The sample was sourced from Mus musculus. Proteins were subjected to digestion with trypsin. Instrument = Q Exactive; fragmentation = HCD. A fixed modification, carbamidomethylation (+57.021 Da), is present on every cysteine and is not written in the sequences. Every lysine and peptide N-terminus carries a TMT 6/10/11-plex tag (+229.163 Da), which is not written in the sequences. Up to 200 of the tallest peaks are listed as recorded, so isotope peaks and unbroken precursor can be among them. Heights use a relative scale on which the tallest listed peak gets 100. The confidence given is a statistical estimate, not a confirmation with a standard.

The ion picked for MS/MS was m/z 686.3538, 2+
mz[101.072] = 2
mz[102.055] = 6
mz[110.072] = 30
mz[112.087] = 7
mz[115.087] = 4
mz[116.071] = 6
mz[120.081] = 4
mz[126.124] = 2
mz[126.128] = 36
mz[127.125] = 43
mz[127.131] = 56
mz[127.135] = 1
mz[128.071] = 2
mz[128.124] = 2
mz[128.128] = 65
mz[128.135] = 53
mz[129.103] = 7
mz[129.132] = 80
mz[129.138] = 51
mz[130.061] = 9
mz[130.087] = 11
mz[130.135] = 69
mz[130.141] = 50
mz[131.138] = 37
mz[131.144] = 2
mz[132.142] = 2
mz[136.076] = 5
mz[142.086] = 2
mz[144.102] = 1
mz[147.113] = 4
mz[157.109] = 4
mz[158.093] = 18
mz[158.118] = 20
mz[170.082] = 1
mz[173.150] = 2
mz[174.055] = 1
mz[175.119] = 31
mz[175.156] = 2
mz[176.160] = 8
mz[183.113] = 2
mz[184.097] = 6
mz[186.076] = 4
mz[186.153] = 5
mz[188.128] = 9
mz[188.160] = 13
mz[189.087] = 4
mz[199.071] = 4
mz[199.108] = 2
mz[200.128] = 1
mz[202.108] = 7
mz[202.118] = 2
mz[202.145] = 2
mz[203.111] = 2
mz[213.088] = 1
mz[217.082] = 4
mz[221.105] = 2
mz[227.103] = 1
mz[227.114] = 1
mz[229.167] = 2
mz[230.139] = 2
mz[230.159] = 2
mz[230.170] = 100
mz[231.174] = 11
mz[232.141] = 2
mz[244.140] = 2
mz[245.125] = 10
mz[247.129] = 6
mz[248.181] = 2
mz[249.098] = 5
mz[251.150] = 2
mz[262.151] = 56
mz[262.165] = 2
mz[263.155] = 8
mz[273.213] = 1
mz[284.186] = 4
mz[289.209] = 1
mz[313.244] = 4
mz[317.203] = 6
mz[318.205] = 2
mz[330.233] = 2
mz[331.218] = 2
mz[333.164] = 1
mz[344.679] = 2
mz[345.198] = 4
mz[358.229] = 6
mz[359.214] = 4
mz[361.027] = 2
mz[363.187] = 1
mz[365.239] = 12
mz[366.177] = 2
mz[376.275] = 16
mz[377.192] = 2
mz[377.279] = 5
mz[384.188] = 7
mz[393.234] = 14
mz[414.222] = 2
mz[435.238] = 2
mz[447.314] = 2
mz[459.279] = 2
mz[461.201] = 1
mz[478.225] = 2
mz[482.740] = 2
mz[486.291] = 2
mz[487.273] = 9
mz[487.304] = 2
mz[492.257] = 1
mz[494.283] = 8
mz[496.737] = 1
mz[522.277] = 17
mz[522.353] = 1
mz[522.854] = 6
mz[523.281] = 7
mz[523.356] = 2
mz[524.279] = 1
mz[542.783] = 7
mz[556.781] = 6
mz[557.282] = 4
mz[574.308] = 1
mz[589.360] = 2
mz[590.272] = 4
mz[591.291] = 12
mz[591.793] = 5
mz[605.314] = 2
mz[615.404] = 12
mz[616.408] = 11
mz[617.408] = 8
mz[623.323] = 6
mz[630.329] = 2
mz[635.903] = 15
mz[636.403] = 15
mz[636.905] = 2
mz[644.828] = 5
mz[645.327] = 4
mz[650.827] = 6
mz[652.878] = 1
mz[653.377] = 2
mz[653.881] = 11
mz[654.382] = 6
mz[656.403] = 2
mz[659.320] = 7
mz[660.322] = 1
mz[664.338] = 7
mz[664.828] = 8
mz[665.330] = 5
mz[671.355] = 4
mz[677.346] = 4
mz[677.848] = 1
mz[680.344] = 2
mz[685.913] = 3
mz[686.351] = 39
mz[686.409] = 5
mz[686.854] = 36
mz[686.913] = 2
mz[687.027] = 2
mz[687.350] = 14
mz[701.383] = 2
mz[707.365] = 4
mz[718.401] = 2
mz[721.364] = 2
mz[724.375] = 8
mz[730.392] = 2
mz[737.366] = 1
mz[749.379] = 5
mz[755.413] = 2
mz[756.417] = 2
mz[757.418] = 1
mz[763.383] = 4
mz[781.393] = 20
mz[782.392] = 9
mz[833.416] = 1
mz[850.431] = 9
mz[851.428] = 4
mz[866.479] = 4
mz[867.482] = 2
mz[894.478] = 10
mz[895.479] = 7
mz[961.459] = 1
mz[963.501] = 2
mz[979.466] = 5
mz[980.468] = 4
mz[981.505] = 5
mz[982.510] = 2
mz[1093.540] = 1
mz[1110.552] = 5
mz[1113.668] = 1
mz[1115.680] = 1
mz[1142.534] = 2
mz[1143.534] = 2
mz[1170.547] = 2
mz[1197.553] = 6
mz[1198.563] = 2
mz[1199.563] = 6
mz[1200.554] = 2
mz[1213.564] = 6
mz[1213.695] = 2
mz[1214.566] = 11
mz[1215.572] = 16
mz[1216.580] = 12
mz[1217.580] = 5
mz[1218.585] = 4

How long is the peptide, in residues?
Residue count: 10.

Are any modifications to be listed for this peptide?
Nope.

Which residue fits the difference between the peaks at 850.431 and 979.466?
Gap 129.035: glutamate (E), residue mass 129.043.

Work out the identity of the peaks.
m/z 102.055: immonium E
m/z 112.087: immonium R-17
m/z 126.124: reporter
m/z 126.128: reporter
m/z 127.125: reporter
m/z 127.131: reporter
m/z 127.135: reporter
m/z 128.124: reporter
m/z 128.128: reporter
m/z 128.135: reporter
m/z 129.132: reporter
m/z 129.138: reporter
m/z 130.135: reporter
m/z 130.141: reporter
m/z 131.138: reporter
m/z 131.144: reporter
m/z 132.142: reporter+i
m/z 136.076: immonium Y
m/z 157.109: y1-18
m/z 158.093: y1-17
m/z 175.119: y1
m/z 230.170: whole tag
m/z 231.174: whole tag+i
m/z 244.140: y2-18
m/z 245.125: y2-17
m/z 262.151: y2
m/z 263.155: y2+i
m/z 365.239: a1
m/z 393.234: b1
m/z 461.201: y4-17
m/z 478.225: y4
m/z 494.283: a2
m/z 522.277: b2
m/z 523.281: b2+i
m/z 605.314: b3-18
m/z 623.323: b3
m/z 677.346: prec-18(2+)
m/z 677.848: prec-18(2+)+i
m/z 686.351: prec(2+)
m/z 686.854: prec(2+)+i
m/z 687.350: prec(2+)+2i
m/z 724.375: b4
m/z 749.379: y7
m/z 763.383: b5-18
m/z 781.393: b5
m/z 782.392: b5+i
m/z 850.431: y8
m/z 851.428: y8+i
m/z 866.479: a6
m/z 867.482: a6+i
m/z 894.478: b6
m/z 895.479: b6+i
m/z 961.459: y9-18
m/z 963.501: b7-18
m/z 979.466: y9
m/z 980.468: y9+i
m/z 981.505: b7
m/z 982.510: b7+i
m/z 1110.552: b8

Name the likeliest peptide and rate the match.
YETTGLSESR
Conf.: 99%

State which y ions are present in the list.
y1, y2, y4, y7, y8 and y9.